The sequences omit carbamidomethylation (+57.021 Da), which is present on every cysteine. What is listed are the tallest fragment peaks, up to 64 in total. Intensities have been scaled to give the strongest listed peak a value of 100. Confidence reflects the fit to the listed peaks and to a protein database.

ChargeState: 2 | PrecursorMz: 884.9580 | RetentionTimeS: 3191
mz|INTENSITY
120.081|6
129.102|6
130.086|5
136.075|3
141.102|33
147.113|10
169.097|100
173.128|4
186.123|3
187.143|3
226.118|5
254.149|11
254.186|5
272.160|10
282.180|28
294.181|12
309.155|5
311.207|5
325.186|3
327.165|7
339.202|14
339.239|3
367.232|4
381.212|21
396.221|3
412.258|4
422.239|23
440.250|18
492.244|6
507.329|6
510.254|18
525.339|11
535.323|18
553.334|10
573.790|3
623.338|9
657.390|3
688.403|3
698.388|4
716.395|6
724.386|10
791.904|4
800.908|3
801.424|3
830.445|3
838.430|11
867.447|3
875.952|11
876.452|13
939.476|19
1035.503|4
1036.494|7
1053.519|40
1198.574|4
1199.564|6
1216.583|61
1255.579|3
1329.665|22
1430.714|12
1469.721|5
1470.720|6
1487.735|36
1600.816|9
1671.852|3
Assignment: PAIGTLYNTNTLESFK (0.99)
Precursor mass error: -1.6 ppm | Share of listed intensity explained: 92% | Protein's organism: Homo sapiens | Precursor neutral mass: 1767.901 Da | Order not fixed by the main ion series: none
Ion assignments:
immonium F 120.081
y1-H2O 129.102
y1-NH3 130.086
immonium Y 136.075
a2 141.102
y1 147.113
b2 169.097
int IGT-H2O 254.149
a3 254.186
int IGT 272.160
b3 282.180
y2 294.181
a4 311.207
b4 339.202
y3 381.212
a5 412.258
b5-H2O 422.239
b5 440.250
y4-H2O 492.244
y4 510.254
a6 525.339
b6-H2O 535.323
b6 553.334
y5 623.338
a7 688.403
b7-H2O 698.388
b7 716.395
y6 724.386
y14-H2O++ 791.904
y14++ 800.908
b8 830.445
y7 838.430
precursor-H2O++ 875.952
precursor-NH3++ 876.452
y8 939.476
y9-H2O 1035.503
y9-NH3 1036.494
y9 1053.519
y10-H2O 1198.574
y10-NH3 1199.564
y10 1216.583
y11 1329.665
y12 1430.714
y13-H2O 1469.721
y13-NH3 1470.720
y13 1487.735
y14 1600.816
y15 1671.852

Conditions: organism=Homo sapiens. Fragmentation used: HCD.